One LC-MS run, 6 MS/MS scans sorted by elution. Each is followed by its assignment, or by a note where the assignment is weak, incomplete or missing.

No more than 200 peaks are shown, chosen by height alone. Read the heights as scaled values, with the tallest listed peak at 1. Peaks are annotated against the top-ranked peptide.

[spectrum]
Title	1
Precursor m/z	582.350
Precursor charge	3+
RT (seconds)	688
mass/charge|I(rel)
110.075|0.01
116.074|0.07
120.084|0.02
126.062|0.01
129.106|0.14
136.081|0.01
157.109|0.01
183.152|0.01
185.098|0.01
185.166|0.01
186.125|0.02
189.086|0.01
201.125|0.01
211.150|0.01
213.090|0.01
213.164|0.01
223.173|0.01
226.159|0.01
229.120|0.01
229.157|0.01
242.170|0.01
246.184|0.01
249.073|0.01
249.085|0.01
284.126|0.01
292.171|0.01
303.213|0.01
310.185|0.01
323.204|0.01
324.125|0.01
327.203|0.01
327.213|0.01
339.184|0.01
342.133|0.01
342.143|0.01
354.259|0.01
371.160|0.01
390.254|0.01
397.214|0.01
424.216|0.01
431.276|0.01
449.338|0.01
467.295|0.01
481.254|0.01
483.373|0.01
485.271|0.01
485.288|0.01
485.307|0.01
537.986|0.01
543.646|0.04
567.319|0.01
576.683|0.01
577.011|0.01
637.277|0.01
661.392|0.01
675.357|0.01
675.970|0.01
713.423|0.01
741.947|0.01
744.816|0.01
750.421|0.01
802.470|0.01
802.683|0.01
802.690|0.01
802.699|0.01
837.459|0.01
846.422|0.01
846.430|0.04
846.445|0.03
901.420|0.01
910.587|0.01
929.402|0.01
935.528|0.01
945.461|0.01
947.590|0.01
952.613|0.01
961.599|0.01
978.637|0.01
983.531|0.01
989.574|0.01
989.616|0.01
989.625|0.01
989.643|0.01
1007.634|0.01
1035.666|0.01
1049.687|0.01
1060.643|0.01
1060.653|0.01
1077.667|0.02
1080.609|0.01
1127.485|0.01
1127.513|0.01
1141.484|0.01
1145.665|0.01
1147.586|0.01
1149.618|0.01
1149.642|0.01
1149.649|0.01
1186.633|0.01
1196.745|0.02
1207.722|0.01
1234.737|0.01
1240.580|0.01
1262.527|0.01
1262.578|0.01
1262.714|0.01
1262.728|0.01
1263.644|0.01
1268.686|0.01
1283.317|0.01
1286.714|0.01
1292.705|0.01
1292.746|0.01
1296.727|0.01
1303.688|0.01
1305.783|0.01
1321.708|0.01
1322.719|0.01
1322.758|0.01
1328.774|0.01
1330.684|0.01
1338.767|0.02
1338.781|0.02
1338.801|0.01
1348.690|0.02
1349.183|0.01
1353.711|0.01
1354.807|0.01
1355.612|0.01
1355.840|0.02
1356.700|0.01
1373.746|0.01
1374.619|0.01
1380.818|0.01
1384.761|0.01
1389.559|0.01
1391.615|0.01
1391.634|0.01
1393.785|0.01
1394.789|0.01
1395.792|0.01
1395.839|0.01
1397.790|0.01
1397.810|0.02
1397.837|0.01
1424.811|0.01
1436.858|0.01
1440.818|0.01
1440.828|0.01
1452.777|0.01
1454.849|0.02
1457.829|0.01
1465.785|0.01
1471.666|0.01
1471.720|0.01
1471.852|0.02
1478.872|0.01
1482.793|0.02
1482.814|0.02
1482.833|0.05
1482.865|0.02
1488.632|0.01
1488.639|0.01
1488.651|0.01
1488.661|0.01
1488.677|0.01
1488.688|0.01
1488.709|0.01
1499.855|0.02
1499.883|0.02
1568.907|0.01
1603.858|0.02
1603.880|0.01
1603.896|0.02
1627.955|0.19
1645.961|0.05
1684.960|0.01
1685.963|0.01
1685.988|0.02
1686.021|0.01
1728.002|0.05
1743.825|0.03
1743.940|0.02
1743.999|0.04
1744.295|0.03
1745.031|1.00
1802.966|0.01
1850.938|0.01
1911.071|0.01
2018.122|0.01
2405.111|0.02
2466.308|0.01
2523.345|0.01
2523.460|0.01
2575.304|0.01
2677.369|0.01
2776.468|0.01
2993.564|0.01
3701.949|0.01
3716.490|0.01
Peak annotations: y2 (246.184); y3 (303.213); y8++ (397.214); y11 (1149.642); y12 (1262.728); b3 (327.213); b4++ (242.170); b8 (952.613); b12 (1355.840); b14 (1499.855); b14++ (750.421); b15 (1627.955); y2-NH3 (229.157); y14-H2O (1457.829); b3-NH3 (310.185); b7-NH3++ (390.254); b10-NH3 (1077.667); b12-NH3 (1338.781); b13-H2O (1424.811); b13-NH3++ (713.423); b14-NH3 (1482.833); b14-NH3++ (741.947); a14 (1471.852); precursor-NH3+++ (576.683); precursor (1745.031); precursor-NH3+++ 13C (577.011)
Candidate peptides:
- RIGRLVTRAAFNSGKV, 60%

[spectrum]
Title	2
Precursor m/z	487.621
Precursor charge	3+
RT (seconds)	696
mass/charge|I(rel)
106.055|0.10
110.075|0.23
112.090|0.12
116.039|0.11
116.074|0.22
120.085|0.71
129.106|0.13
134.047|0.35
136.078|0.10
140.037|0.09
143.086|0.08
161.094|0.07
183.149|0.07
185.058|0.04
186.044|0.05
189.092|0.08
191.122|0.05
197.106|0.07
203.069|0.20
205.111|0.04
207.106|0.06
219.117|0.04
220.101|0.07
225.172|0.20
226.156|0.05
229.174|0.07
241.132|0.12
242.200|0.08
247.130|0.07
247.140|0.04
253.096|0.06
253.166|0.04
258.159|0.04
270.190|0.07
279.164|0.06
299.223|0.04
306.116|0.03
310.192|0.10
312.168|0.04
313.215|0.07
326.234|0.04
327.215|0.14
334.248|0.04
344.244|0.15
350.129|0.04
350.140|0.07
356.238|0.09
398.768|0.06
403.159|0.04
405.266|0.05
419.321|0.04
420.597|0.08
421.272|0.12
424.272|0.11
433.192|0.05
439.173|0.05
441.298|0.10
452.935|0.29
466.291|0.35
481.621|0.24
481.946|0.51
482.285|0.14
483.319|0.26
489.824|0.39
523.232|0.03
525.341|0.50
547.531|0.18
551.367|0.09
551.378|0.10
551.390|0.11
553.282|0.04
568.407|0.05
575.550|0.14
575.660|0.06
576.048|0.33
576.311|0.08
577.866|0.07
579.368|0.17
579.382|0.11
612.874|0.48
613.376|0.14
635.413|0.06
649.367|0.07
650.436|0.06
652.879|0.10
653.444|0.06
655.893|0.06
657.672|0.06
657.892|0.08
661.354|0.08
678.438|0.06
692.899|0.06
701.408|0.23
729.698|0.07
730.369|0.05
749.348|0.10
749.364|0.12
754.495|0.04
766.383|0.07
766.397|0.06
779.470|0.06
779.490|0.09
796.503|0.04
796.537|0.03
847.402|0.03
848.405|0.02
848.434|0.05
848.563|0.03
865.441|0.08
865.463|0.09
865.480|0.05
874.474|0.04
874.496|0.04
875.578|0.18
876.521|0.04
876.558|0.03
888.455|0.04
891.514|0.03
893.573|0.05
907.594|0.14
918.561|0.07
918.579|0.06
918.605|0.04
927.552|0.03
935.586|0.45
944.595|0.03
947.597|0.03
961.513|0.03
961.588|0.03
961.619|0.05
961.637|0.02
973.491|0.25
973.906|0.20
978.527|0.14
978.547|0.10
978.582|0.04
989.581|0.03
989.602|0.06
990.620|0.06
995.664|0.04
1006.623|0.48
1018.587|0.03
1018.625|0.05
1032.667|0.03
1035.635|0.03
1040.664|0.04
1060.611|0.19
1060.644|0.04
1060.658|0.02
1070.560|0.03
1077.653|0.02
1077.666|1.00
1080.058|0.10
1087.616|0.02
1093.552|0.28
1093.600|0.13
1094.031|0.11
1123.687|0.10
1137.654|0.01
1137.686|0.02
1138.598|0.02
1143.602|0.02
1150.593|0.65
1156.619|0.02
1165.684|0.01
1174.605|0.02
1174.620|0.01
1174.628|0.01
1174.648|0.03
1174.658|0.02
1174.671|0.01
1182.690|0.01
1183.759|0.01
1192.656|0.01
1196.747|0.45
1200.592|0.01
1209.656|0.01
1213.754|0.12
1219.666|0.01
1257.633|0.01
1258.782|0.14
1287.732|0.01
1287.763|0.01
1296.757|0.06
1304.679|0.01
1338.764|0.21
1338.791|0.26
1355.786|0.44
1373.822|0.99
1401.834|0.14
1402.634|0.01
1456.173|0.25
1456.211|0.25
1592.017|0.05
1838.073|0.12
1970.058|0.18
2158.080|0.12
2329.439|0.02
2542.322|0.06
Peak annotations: y2 (220.101); y7 (766.383); y8 (865.463); y9 (978.527); y12++ (652.879); b2 (270.190); b3 (327.215); b4 (483.319); b7 (796.503); b7++ (398.768); b12 (1355.786); y2-NH3 (203.069); y3-NH3 (350.140); y7-NH3 (749.364); y8-NH3 (848.434); y9-NH3 (961.513); y11-NH3 (1174.628); y12-NH3 (1287.732); b2-NH3 (253.166); b3-NH3 (310.192); b4-NH3 (466.291); b5-NH3 (579.368); b6-NH3 (678.438); b7-NH3 (779.490); b8-NH3 (935.586); b9-NH3 (1006.623); b10-NH3 (1077.666); b11-NH3++ (612.874); b12-NH3 (1338.764); a2 (242.200); a3 (299.223); precursor-H2O+++ (481.621); precursor-NH3+++ (481.946); Imm-R-NH3 (112.090); precursor-NH3+++ 13C (482.285); b11-NH3++ 13C (613.376)
Candidate peptides:
- RIGRLVTRAAFNS, 99%
PTMs: none
Formula: C63H109N23O17
Order not shown by the fragments: R8-F11

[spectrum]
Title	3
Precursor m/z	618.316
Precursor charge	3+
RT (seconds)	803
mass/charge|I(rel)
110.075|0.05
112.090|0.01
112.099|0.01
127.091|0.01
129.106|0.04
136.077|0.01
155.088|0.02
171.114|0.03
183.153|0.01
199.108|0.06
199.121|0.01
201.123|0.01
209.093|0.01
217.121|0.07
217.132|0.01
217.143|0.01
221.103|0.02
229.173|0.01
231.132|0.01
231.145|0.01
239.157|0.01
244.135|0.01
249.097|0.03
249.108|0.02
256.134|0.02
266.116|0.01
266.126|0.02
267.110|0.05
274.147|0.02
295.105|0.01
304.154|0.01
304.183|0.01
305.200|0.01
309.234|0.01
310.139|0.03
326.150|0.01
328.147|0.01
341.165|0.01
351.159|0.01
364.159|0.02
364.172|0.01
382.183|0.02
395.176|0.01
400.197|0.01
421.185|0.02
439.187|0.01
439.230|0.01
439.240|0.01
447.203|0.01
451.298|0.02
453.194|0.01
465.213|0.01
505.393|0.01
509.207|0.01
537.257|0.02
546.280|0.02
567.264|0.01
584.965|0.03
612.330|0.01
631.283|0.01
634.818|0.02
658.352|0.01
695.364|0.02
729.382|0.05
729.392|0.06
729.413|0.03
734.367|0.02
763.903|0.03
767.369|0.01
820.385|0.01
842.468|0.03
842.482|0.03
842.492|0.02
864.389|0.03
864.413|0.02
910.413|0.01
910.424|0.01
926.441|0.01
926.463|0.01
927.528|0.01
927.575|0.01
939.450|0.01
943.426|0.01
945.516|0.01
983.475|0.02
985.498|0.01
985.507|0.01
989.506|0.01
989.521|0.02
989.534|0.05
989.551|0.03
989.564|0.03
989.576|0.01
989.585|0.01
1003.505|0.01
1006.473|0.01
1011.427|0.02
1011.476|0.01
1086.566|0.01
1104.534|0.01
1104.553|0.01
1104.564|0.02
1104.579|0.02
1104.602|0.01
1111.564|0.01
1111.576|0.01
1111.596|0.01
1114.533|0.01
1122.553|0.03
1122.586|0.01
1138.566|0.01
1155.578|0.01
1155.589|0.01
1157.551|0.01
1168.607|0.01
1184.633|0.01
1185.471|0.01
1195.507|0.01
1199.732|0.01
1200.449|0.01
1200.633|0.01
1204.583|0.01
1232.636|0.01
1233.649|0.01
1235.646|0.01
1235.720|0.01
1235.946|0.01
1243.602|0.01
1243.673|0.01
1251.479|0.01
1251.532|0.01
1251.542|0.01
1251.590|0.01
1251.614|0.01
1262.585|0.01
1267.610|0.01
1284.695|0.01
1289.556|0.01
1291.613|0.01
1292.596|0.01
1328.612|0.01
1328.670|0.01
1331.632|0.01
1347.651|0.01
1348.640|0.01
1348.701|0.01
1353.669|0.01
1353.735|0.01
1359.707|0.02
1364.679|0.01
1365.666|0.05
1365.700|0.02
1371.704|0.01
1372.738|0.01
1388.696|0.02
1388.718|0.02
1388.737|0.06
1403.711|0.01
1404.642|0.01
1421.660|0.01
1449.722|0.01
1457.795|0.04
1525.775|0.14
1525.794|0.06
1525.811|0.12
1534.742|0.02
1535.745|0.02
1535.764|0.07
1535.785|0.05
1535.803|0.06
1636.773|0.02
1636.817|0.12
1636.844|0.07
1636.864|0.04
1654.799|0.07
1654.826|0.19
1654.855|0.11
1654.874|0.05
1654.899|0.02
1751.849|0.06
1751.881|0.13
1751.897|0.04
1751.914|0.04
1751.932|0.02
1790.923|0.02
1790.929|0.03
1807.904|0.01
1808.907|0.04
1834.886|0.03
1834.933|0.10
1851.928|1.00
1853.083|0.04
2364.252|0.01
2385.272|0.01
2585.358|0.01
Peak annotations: y2 (217.121); y3 (274.147); y6 (658.352); y7 (729.392); y8 (842.468); y9 (989.534); y10 (1104.564); y12 (1388.737); y13 (1525.794); y14 (1654.826); y15 (1751.881); b2 (199.108); b3 (328.147); b4 (465.213); b7 (864.389); b8 (1011.476); b14 (1636.817); y3-H2O (256.134); y10-H2O (1086.566); y11-NH3 (1243.673); y12-NH3 (1371.704); b3-H2O (310.139); b4-H2O (447.203); b12-NH3 (1449.722); a2 (171.114); a8 (983.475); precursor-H2O+++ (612.330); int(PEH) (364.159); int(QRD) (400.197); int(HQRD) (537.257); Imm-R-NH3 (112.090)
Candidate peptides:
- TPEHQRDFIARDLGPT, 99%
PTMs: none
Formula: C80H125N25O26
Order not shown by the fragments: Q5-R6, R11-L13, P15-T16

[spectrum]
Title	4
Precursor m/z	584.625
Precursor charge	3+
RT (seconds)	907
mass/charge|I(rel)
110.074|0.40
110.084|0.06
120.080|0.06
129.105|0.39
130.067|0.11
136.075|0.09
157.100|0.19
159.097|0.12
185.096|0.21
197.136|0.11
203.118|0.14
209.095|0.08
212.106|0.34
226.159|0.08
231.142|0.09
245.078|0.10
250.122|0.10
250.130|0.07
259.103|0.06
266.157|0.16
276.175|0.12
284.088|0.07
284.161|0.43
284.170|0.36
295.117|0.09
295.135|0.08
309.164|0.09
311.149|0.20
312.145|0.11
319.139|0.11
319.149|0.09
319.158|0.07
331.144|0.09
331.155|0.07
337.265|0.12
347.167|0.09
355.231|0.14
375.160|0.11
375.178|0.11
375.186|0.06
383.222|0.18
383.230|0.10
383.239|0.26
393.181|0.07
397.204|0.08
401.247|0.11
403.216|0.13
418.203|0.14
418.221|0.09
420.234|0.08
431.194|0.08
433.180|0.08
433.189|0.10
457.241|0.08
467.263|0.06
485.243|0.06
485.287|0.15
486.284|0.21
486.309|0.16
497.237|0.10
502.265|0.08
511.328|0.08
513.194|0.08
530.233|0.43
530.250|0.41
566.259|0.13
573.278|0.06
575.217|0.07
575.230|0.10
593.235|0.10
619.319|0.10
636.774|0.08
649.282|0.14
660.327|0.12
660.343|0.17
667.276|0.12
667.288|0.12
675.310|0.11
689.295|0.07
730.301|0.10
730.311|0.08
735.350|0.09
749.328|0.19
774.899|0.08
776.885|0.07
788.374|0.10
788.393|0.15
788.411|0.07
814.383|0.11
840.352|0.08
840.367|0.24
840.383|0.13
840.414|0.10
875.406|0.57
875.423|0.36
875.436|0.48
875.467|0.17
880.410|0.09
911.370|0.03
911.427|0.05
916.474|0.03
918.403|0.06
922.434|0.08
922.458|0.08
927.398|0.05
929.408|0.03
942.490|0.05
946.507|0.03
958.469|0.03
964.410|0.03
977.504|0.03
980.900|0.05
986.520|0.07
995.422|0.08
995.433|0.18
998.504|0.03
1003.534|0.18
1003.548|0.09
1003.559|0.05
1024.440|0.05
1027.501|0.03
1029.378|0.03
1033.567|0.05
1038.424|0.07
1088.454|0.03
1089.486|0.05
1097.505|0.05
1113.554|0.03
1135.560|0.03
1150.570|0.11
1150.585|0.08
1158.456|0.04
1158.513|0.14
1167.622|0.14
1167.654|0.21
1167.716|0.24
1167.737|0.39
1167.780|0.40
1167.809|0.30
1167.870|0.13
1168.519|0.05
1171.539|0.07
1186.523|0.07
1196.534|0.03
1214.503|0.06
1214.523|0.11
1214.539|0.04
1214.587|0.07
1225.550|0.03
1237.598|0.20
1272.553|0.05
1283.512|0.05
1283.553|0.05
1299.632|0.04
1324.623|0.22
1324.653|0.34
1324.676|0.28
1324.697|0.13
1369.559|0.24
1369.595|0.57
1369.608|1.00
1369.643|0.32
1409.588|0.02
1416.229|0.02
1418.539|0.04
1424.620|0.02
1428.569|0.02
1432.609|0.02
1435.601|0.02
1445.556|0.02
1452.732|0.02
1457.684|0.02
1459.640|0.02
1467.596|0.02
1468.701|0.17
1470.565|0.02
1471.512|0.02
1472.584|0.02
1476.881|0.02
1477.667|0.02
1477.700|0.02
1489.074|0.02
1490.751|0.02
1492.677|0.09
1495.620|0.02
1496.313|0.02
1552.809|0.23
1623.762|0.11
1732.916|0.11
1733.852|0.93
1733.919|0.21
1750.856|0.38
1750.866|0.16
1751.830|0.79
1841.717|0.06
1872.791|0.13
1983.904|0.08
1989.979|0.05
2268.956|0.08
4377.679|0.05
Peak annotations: y3 (418.203); y4++ (266.157); y5 (660.327); y6 (788.393); y7 (875.423); y8 (1003.534); y8++ (502.265); y9 (1150.570); y10 (1237.598); y10++ (619.319); y11 (1324.653); y13 (1552.809); y13++ (776.885); y14 (1623.762); b7 (749.328); y8-NH3 (986.520); b5-H2O (497.237); Imm-F (120.080)
Candidate peptides:
- QADLSSFKSQELNER, 90%
PTMs: none
Formula: C73H118N22O28
Order not shown by the fragments: D3-L4, N13-R15

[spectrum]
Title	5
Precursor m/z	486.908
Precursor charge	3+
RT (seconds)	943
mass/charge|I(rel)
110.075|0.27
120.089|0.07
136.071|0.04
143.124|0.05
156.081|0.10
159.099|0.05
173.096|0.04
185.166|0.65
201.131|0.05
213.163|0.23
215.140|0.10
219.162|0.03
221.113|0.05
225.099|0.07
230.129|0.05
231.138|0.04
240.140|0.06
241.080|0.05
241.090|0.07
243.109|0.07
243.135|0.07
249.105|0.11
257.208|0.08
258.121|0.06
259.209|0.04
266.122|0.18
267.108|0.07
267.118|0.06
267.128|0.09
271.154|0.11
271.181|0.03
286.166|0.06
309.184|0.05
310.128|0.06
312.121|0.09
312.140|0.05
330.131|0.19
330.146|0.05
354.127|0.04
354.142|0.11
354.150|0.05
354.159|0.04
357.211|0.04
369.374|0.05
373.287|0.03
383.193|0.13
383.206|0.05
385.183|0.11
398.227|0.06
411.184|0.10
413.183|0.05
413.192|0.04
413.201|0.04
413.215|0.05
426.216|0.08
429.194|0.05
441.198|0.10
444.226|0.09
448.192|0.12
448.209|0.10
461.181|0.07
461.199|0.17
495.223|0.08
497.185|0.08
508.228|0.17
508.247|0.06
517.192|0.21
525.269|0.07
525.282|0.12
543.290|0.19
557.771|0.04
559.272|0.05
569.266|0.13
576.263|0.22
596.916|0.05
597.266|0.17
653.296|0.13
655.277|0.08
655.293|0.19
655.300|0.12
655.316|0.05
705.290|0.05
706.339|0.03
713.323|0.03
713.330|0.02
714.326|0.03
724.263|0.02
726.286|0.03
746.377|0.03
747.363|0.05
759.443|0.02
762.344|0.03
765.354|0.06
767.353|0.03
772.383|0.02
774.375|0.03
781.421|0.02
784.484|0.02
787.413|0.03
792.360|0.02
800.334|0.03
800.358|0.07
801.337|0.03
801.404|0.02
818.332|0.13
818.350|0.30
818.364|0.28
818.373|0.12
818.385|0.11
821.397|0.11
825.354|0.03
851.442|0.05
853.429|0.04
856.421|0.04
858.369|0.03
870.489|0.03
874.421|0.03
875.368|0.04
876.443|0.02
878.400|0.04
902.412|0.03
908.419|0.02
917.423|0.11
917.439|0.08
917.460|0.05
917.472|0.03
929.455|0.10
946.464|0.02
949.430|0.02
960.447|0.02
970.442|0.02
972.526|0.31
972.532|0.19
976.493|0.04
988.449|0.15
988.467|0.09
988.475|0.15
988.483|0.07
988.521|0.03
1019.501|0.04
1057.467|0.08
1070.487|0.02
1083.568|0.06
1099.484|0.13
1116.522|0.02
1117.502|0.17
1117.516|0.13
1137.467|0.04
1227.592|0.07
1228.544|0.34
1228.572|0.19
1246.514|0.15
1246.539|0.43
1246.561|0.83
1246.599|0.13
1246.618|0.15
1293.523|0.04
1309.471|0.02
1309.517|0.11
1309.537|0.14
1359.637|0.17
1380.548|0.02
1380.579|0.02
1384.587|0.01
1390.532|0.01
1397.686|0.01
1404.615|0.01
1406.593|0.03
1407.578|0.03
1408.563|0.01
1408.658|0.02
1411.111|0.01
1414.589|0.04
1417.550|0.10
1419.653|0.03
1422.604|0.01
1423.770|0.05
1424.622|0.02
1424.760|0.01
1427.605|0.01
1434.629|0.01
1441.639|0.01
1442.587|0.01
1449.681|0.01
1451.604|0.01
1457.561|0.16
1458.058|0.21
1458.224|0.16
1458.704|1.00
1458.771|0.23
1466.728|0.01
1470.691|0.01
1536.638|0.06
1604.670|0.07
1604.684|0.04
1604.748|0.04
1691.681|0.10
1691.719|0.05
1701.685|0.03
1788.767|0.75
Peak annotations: y2 (243.109); y4 (508.228); y5 (655.293); y6 (818.364); y7 (917.423); y8 (988.467); y9 (1117.502); y9++ (559.272); y10 (1246.539); y11 (1359.637); b2 (213.163); y2-H2O (225.099); y3-NH3 (354.142); y6-H2O (800.358); y6-NH3 (801.337); y8-H2O (970.442); y9-H2O (1099.484); y10-H2O (1228.544); a2 (185.166); precursor (1458.704); int(EEA-H2O) (312.121); int(EEA) (330.131); int(FHQ) (413.192); int(EEAV) (429.194); int(YFH) (448.192); int(YFHQ) (576.263)
Candidate peptides:
- VIEEAVYFHQHS, 99%
PTMs: none
Formula: C67H95N17O20
Order not shown by the fragments: H9-Q10, H11-S12

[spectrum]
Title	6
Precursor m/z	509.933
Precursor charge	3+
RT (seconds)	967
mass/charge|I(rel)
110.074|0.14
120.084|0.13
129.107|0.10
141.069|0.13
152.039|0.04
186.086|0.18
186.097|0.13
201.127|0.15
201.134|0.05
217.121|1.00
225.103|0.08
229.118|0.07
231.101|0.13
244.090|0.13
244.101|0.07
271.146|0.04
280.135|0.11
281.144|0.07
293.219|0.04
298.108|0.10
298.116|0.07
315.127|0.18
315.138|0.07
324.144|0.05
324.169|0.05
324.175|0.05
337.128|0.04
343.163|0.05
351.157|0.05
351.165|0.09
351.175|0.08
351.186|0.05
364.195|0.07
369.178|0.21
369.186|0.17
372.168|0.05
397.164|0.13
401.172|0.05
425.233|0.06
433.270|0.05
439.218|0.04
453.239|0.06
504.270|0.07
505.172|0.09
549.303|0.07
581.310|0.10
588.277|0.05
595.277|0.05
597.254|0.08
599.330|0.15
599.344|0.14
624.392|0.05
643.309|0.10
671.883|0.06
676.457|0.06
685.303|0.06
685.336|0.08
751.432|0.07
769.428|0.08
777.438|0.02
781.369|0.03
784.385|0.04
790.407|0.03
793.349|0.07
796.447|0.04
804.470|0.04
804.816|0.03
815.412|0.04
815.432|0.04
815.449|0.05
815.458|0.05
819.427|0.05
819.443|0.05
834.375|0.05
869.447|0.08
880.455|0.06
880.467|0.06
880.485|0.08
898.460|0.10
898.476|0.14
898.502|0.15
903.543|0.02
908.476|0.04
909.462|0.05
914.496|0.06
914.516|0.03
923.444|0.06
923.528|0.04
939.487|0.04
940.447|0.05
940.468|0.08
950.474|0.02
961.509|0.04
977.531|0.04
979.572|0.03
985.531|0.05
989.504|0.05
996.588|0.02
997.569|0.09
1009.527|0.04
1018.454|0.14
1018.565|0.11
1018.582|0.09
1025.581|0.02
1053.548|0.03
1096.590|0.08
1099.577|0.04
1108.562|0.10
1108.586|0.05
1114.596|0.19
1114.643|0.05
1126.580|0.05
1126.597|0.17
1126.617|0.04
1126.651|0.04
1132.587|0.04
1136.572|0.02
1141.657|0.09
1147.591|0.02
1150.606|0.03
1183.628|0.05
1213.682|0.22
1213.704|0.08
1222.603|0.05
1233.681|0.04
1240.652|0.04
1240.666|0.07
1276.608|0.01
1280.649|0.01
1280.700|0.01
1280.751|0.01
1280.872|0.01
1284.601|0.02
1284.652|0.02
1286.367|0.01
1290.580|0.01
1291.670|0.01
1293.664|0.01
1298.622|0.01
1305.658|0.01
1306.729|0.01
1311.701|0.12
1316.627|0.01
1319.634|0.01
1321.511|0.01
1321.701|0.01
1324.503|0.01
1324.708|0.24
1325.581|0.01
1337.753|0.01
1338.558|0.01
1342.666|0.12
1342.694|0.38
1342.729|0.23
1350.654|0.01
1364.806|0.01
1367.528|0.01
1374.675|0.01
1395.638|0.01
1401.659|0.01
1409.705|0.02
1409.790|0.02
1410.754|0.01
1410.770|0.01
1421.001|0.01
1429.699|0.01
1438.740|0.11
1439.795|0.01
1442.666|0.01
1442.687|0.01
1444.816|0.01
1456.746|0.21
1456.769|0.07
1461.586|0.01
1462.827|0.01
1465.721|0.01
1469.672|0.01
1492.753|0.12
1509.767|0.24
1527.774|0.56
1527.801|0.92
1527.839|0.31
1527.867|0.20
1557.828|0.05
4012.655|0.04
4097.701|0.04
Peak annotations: y2 (217.121); y3 (364.195); y5 (588.277); y7 (815.449); y8 (914.496); y9 (985.531); y10 (1114.596); y11 (1213.682); y12 (1342.694); y12++ (671.883); y13 (1456.746); b2 (186.086); b3 (315.127); b12 (1311.701); y10-H2O (1096.590); y10-NH3++ (549.303); y12-H2O (1324.708); y13-H2O (1438.740); b3-NH3 (298.108); b4-NH3 (397.164); b6-NH3 (597.254); b11-NH3 (1147.591); b12-H2O (1293.664); precursor-NH3+++ (504.270); precursor (1527.774); int(VHS) (324.169); int(NEV) (343.163); int(HSF) (372.168); Imm-H (110.074); Imm-F (120.084)
Candidate peptides:
- ANEVEAVKVHSFPT, 99%
PTMs: none
Formula: C68H106N18O22
Order not shown by the fragments: K8-V9, H10-S11, P13-T14

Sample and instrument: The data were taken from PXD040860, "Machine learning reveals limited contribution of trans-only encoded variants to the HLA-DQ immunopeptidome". The specimen is from Homo sapiens. The peptides went into the measurement without being digested by a protease. The mass spectrometer used for acquisition was TripleTOF 5600.